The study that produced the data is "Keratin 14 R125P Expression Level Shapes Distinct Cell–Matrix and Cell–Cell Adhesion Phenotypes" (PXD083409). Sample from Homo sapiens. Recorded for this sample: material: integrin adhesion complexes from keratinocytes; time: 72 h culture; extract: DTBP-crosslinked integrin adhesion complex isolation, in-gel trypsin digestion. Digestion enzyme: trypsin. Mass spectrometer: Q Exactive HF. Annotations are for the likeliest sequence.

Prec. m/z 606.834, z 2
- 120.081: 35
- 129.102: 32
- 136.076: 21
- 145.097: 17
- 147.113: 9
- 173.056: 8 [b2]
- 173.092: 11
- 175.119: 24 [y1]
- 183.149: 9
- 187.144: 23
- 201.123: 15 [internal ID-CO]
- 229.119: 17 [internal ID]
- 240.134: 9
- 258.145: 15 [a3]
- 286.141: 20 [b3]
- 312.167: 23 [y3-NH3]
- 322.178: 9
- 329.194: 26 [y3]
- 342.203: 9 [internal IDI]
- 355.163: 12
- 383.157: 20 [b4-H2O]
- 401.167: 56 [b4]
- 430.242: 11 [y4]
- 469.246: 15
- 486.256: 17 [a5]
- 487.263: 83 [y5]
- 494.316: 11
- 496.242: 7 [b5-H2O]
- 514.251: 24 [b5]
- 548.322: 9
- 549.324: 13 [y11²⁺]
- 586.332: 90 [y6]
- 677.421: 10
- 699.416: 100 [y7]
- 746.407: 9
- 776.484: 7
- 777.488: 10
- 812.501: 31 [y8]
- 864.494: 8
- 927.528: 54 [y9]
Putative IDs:
1) N(+0.98)GIDILVGTPGR | confident
Modified residues: deamidation on N1 | Matched intensity: 71% | Cleavages seen: 10 of 11 | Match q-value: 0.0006 | Residues whose order the peaks leave open: P10-G11